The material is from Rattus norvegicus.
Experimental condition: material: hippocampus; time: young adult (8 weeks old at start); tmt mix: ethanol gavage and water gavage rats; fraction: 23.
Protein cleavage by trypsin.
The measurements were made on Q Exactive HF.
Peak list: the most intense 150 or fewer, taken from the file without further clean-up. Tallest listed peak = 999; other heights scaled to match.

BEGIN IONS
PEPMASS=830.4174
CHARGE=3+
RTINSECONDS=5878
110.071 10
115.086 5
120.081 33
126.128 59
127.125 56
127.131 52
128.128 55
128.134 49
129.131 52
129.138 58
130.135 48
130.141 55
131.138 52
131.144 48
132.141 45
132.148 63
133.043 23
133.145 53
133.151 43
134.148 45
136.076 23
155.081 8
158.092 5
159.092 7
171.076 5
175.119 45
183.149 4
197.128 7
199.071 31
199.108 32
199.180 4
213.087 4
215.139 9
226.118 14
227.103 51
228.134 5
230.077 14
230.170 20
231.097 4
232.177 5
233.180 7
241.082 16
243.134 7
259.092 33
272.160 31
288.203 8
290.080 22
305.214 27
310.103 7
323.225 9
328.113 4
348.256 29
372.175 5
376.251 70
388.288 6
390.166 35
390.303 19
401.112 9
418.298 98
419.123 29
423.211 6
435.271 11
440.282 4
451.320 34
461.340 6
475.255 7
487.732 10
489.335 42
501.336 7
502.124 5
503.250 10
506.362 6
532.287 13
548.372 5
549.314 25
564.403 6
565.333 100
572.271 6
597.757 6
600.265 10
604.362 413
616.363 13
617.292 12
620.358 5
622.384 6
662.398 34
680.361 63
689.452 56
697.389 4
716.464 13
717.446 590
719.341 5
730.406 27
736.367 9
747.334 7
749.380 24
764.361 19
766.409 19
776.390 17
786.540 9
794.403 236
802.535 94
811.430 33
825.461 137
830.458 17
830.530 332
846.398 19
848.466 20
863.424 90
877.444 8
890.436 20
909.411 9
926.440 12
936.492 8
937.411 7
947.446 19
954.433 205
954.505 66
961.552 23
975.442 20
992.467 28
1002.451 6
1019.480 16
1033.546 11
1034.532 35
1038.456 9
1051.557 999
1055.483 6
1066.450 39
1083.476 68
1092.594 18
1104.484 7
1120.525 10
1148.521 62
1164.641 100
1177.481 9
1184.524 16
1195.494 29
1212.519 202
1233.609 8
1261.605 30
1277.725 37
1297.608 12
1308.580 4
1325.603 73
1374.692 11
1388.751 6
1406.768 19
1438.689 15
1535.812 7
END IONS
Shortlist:
1) (tmtpro)-IM(ox)DNC(cam)EELIPEYLNFIR (confidence 99%)
Chemical formula: C104[13C]7H174N24[15N]2O34S2 | Error: +0.0 ppm | Intensity explained: 64% | Cleavages seen: 16 of 16 | Measured neutral mass: 2488.230 Da | Specificity: one end was not made by the enzyme | Order not fixed by the main ion series: none
Assigned peaks:
- y8, 1051.557
- b4, 794.403
- b5, 954.433
- b7, 1212.519
- y6, 825.461
- b2, 565.333
- y9, 1164.641
- b1, 418.298
- b8, 1325.603
- b6, 1083.476
- y7, 954.505
- reporter ion, 132.148
- b3, 680.361
- b7-64, 1148.521
- reporter ion, 126.128
- reporter ion, 129.138
- reporter ion, 127.125
- reporter ion, 128.128
- reporter ion, 130.141
- reporter ion, 133.145
- reporter ion, 131.138
- reporter ion, 129.131
- reporter ion, 127.131
- internal PE, 227.103
- reporter ion, 128.134
- reporter ion, 130.135
- reporter ion, 131.144
- y1, 175.119
- reporter ion, 134.148
- reporter ion, 132.141
- reporter ion, 133.151
- b6-17, 1066.450
- y10, 1277.725
- internal PEY, 390.166
- y8-17, 1034.532
- y5, 662.398
- imm. F, 120.081
- internal EE, 259.092
- internal PE-28, 199.108
- b8-64, 1261.605
- internal C(cam)EE, 419.123
- b7-17, 1195.494
- b4-64, 730.406
- intact tag, 305.214
- y4, 549.314
- imm. Y, 136.076
- imm. C(cam), 133.043
- internal C(cam)E, 290.080
- b5-64, 890.436
- y11, 1406.768
- a4, 766.409
- internal PEYLNF, 764.361
- a1, 390.303
- b4-18, 776.390
- a7, 1184.524
- internal EE-18, 241.082
- b6-64, 1019.480
- b9, 1438.689
- internal DN, 230.077
- b3-64, 616.363
- y4-17, 532.287
- a8, 1297.608
- internal PEYLN, 617.292
- a5, 926.440
- y3, 435.271
- b9-64, 1374.692
- y8-18, 1033.546
- internal IPEY, 503.250
- internal C(cam)EE-18, 401.112
- internal EL-28, 215.139
- y2, 288.203
- y7-18, 936.492
- y12, 1535.812
- b5-17, 937.411
- b2-64, 501.336
- internal EL, 243.134
- y11-18, 1388.751
- a6, 1055.483
- y1-17, 158.092
- internal EEL, 372.175
- internal LN, 228.134
- b8-17, 1308.580
- internal EE-28, 231.097